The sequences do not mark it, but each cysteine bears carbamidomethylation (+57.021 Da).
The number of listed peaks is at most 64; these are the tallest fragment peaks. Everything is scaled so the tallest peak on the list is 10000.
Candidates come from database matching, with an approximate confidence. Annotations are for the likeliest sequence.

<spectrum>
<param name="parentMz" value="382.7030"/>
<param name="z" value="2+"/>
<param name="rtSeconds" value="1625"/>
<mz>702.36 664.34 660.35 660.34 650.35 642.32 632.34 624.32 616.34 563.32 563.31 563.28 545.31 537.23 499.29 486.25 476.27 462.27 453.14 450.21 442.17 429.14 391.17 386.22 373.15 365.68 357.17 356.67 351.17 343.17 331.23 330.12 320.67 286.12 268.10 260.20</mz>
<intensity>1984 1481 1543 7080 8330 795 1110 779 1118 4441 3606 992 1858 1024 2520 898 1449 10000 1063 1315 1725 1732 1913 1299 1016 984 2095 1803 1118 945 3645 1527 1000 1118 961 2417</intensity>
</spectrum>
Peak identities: 260.20 = y2; 331.23 = y3; 462.27 = y4; 563.32 = y5; 650.35 = y6; 545.31 = y5-18; 632.34 = y6-18
Assignment: NSTMAIK - very strong, 99%
Calculated monoisotopic mass: 763.3898 Da; Precursor mass error: +2.1 ppm; Matched intensity: 40%; Bond coverage: 5 of 6; From protein: Baseplate protein J-like barrel domain-containing protein (A0A6M4B7M4); Measured neutral mass: 763.391 Da; Stretches of unproven order: I6-K7

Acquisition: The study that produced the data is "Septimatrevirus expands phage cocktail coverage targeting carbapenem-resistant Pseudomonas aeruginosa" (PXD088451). The digest was prepared with trypsin. Measurements were performed with timsTOF HT as the instrument.